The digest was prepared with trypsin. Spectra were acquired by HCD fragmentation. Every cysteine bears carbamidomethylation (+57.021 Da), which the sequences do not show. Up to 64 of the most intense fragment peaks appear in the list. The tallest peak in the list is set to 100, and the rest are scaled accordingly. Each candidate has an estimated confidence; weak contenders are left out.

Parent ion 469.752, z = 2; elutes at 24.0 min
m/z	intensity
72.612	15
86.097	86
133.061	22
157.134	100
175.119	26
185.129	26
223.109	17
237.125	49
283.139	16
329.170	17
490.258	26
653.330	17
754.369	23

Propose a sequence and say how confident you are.
ALTYSLDR
Confidence in the match: 98%

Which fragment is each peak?
L/I immonium 86.097, a2 157.134, y1 175.119, b2 185.129, y4-NH3^2+ 237.125, y4 490.258, y5 653.330, y6 754.369

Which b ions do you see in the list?
b2.

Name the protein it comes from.
Oligopeptide-binding protein OppA (oppA, P24141), residues 320 to 327.

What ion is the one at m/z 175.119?
m/z 175.119: y1, the last residue (R), charge 1+.

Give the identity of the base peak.
The peak at m/z 157.134 belongs to a2, i.e. the first 2 residues (AL), charge 1+, minus CO.